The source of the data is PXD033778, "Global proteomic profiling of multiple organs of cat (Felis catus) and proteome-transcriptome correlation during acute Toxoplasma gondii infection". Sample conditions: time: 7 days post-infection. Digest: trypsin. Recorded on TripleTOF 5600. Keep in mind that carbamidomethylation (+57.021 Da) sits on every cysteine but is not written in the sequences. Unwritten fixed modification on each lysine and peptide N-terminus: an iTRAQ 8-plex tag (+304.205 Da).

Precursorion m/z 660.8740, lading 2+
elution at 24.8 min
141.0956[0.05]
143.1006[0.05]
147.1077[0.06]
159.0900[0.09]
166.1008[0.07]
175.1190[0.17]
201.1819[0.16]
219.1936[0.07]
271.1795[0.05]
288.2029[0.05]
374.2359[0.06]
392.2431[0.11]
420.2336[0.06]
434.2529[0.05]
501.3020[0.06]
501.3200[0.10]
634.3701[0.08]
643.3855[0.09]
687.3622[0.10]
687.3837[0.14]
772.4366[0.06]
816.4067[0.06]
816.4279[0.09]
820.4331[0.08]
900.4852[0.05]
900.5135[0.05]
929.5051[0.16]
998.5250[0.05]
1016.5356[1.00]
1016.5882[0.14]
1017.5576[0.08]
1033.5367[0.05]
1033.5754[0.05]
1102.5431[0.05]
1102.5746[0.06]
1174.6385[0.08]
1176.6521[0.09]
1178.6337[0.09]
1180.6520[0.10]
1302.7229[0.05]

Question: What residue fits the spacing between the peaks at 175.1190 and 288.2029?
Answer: Observed 113.0839, residue mass 113.0841, matched to leucine or isoleucine (L/I).

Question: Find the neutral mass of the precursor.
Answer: Computed: 1319.733 Da. Method: (m/z − 1.00728) × 2.

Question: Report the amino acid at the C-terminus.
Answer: R (arginine).

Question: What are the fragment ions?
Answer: 175.1190 [y1+ +R], 288.2029 [y2+ +L], 501.3200 [y5+ +AAA], 687.3837 [y7+ +GE], 816.4279 [y8+ +E], 929.5051 [y9+ +L], 392.2431 [b1+ +S], 634.3701 [b3+ +LE], 820.4331 [b5+ +GE], 1033.5367 [b8+ +AAA], 271.1795 [y2-NH3+]

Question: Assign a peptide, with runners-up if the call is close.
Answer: SLEGEAAALR
Posterior probability: 99%
Close rivals: none close

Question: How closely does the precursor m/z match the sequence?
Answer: Calculated m/z 660.8749 implies an error of -1.3 ppm.

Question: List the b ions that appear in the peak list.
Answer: b1, b3, b5 and b8.